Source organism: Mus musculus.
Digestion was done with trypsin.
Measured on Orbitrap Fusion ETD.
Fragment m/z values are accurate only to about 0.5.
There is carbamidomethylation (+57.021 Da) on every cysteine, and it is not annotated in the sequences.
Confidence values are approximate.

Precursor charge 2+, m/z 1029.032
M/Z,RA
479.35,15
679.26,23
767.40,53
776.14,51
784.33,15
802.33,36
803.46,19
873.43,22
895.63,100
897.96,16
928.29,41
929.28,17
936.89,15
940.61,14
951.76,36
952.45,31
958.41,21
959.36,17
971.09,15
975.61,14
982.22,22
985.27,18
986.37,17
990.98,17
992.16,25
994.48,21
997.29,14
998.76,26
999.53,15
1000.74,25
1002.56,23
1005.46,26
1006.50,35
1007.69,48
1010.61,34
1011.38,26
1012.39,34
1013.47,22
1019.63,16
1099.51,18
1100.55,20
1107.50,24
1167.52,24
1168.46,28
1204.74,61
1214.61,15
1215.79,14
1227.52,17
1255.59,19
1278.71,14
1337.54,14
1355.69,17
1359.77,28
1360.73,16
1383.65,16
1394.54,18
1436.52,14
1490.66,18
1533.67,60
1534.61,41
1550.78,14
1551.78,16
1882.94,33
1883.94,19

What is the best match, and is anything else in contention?
* GPLPAAPPTAPERQPSWER - 99%

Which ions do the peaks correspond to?
958.41 is y7 | 1550.78 is y13 | 776.14 is y13^2+ | 895.63 is y16^2+ | 951.76 is y17^2+ | 1000.74 is y18^2+ | 873.43 is b10 | 1099.51 is b12 | 1383.65 is b14 | 1882.94 is b18 | 1167.52 is y9-NH3 | 479.35 is a6 | 1355.69 is a14 | 802.33 is y6 or b9 | 1255.59 is y10 or b13 | 1551.78 is y13 isotope | 1883.94 is b18 isotope

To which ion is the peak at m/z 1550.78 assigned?
Peak at m/z 1550.78, assigned y13: the last 13 residues (PPTAPERQPSWER), charge 1+.